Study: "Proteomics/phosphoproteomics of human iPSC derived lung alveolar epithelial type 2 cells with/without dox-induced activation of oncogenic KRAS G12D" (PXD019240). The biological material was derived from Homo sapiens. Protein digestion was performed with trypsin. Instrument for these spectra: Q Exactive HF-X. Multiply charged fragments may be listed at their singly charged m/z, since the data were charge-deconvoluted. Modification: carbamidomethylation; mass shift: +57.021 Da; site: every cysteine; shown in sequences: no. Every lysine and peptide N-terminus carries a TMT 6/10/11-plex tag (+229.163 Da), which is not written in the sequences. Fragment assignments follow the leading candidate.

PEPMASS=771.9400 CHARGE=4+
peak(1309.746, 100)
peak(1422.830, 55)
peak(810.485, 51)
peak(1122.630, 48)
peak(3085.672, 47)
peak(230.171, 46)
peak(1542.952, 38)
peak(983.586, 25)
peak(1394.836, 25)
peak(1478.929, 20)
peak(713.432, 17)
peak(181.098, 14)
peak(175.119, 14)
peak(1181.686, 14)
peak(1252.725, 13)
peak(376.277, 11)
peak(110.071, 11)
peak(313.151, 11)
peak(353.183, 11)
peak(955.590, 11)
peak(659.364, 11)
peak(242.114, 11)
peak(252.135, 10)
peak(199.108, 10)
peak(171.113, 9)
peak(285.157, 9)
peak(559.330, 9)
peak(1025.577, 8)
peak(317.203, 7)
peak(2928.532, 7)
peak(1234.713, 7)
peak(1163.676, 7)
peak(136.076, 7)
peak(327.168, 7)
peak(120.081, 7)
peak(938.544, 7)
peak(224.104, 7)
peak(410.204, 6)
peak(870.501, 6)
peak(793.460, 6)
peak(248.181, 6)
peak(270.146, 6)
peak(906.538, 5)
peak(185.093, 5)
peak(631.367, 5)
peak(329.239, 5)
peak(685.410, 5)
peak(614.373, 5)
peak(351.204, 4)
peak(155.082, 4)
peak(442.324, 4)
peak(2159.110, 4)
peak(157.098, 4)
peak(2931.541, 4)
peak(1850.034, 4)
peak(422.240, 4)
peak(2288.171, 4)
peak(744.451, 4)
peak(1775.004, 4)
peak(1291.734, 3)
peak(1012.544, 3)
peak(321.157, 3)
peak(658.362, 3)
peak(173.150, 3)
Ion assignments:
175.119  y1 +R
713.432  y7
810.485  y8 +P
938.544  y10 +GA
1025.577  y11 +S
1122.630  y12 +P
870.501  b7
983.586  b8 +L
1181.686  b10 +PT
1252.725  b11 +A
1309.746  b12 +G
1422.830  b13 +L
1850.034  b18
793.460  y8-NH3
1163.676  b10-H2O
1234.713  b11-H2O
1291.734  b12-H2O
1775.004  b17-H2O
955.590  a8
1394.836  a13
155.082  int PG
157.098  int GV
171.113  int GL
181.098  int PT-H2O
185.093  int PS
199.108  int PT
224.104  int PSG-H2O
242.114  int PSG
252.135  int PPG
270.146  int PTA
313.151  int PSGA
327.168  int PTAG
351.204  int PPGV
410.204  int PSGAP
422.240  int PPGVA
230.171  intact tag
Sequence: RPASTAGLPTAGLPTATGLPSGAPPGVATIR [90%]
Theoretical neutral mass: 3083.7294 Da
Share of listed intensity explained: 69%
Backbone bonds with an ion: 13 of 30
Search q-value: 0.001
Source protein: Protein MTSS 2 (MTSS2, Q765P7)
Position in protein: 535-565
Taxon: Homo sapiens